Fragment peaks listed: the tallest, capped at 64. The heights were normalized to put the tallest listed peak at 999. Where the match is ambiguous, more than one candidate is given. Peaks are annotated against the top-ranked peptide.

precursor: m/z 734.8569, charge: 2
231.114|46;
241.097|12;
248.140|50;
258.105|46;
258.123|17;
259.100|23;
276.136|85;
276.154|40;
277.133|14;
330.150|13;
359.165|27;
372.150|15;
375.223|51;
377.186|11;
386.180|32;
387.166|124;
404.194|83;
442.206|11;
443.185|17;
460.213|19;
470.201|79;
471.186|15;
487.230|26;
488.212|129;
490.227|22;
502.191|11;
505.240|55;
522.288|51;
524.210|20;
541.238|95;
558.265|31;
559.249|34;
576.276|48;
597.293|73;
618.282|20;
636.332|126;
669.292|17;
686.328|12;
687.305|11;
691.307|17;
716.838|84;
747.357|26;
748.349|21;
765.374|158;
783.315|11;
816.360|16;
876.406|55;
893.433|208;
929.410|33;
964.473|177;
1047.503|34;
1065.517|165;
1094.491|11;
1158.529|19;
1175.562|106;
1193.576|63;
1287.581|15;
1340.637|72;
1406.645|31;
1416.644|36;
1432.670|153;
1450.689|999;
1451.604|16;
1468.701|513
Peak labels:
276.154  y2 +EK
375.223  y3 +V
522.288  y4 +F
636.332  y5 +N
765.374  y6 +E
893.433  y7 +Q
964.473  y8 +A
1065.517  y9 +T
597.293  y10++ +Q
1340.637  y11 +F
276.136  b2 +QF
404.194  b3 +Q
505.240  b4 +T
576.276  b5 +A
1094.491  b9
747.357  y6-H2O
748.349  y6-NH3
876.406  y7-NH3
1047.503  y9-H2O
258.123  b2-H2O
386.180  b3-H2O
387.166  b3-NH3
487.230  b4-H2O
488.212  b4-NH3
558.265  b5-H2O
559.249  b5-NH3
686.328  b6-H2O
687.305  b6-NH3
816.360  b7-NH3
929.410  b8-H2O
1175.562  b10-H2O
248.140  a2
1468.701  p
372.150  internal QEN
443.185  internal AQEN
490.227  internal ENFV
Putative peptide: QFQTAQENFVEK [99%]
Mods: none
Chemical formula: C65H97N17O22
Theoretical neutral mass: 1467.6994 Da
Error: -0.1 ppm
Bond coverage: 10 of 11
Protein: L-fucose transporter (Amuc_1833, B2UN40)
Species: Akkermansia muciniphila
Precursor neutral mass: 1467.699 Da

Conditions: The sample is from Akkermansia muciniphila ATCC BAA-835. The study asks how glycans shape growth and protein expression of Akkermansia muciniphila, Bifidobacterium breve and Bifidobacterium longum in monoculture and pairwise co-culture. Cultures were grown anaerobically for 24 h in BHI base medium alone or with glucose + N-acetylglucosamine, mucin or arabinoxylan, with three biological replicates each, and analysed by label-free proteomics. The sample: strain: ATCC BAA-835; treatment: monoculture; medium: BHI base medium; material: cell pellet; time: 24 h. The proteins underwent trypsin digestion. The mass spectrometer used for acquisition was timsTOF Pro.